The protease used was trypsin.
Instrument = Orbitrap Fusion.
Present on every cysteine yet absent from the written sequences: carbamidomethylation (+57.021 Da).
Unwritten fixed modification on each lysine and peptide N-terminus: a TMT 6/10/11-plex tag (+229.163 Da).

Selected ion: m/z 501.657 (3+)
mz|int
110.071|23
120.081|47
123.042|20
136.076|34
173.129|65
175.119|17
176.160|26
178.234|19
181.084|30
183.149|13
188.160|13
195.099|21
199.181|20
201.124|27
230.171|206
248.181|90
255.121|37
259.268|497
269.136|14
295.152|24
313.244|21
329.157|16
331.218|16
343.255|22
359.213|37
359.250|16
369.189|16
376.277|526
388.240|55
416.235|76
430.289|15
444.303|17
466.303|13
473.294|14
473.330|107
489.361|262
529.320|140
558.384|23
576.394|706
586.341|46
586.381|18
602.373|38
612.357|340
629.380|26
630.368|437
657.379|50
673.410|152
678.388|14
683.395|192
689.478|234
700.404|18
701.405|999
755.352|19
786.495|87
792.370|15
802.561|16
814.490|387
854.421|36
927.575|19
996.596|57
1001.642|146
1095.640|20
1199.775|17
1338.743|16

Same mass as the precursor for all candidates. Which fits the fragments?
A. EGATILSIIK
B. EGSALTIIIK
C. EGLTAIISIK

C. Per candidate, the matched b and y ions number 8 for A, 4 for B and 12 for C.

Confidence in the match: secure
Matched peaks:
- 173.129: int. IS-28
- 201.124: int. IS
- 230.171: tag ion
- 331.218: a1
- 359.213: b1
- 359.250: y1-17
- 376.277: y1
- 388.240: a2
- 416.235: b2
- 489.361: y2
- 529.320: b3
- 558.384: y3-18
- 576.394: y3
- 602.373: a4
- 612.357: b4-18
- 630.368: b4
- 673.410: a5
- 683.395: b5-18
- 689.478: y4
- 701.405: b5
- 786.495: a6
- 802.561: y5
- 814.490: b6
- 927.575: b7
- 996.596: b8-18